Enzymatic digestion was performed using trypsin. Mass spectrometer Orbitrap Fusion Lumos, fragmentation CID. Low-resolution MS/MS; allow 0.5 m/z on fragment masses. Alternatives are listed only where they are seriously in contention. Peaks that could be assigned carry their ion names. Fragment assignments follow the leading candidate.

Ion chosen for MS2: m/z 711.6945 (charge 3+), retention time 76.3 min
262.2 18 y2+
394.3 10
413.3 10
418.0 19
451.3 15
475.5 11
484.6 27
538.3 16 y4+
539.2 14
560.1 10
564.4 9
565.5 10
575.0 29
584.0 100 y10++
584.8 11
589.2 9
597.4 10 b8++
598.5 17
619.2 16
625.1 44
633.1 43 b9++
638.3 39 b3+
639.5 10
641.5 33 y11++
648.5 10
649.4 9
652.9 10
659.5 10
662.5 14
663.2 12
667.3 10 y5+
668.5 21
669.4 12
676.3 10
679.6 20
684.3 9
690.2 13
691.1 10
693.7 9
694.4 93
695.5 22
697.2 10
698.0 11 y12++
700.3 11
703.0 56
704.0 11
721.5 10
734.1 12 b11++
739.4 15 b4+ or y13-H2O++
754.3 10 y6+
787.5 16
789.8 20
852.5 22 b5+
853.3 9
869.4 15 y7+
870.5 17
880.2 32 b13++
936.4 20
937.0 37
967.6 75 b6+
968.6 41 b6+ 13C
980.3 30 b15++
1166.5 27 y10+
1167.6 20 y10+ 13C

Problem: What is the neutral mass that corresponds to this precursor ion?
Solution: The expression (m/z − 1.00728) × 3 evaluates to 2132.062 Da.

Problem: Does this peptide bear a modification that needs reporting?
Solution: Yes. To report: a TMTpro tag on the N-terminus.

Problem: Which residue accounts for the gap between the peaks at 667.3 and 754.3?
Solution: The spacing of 87.0 matches serine (S), whose residue mass is 87.0.

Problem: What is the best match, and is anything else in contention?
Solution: [TMTpro]-YGLTLDPEADSEYLSR - near certain

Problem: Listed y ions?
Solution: y2, y4, y5, y6, y7, y10, y11 and y12.

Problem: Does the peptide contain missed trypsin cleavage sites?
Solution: None.